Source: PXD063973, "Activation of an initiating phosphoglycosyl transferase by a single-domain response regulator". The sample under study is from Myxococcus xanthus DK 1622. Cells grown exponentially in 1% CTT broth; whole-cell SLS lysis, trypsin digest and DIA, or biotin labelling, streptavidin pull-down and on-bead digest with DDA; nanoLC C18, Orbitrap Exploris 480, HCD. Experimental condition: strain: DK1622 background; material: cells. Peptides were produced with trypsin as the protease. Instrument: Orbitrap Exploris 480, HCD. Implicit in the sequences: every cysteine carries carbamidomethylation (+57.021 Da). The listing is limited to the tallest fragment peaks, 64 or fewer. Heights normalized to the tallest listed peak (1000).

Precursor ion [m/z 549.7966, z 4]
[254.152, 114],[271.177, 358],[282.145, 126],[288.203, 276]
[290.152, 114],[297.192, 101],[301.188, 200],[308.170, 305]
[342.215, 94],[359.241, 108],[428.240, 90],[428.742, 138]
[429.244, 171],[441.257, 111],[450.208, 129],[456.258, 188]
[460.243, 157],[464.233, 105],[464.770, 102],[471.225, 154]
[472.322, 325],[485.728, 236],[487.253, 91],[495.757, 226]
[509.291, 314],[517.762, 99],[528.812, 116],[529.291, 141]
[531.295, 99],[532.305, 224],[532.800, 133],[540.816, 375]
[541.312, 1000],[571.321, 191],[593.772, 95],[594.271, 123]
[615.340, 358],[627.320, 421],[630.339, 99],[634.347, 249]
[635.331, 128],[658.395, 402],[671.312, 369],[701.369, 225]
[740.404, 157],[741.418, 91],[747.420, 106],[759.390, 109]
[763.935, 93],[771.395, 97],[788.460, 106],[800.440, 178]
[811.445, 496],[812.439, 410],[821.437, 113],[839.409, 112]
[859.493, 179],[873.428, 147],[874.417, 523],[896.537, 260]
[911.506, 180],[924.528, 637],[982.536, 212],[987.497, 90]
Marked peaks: 634.347 = y6+ | 747.420 = y7+ +L | 531.295 = y10++ +GEK | 615.340 = y12++ +PA | 509.291 = y15+++ +PAK | 630.339 = y18+++ +TFD | 308.170 = b3+ +AHV | 671.312 = b6+ +TFD | 839.409 = b8+ +PA | 812.439 = y16-NH3++
Top hit: AHVTFDPAKPAGEKLTGLDTK
Reliability: fairly high
Also possible: nothing close
Calculated mass: 2195.1586 Da | Backbone bonds with an ion: 7 of 20 | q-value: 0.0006 | Protein match: 5'-nucleotidase family protein (MXAN_2470, Q1D9I3) | Protein positions: 298-318 | Residues the ladder does not order: A1-V3, T4-D6, P7-A8, P10-A11, G12-K14, T16-K21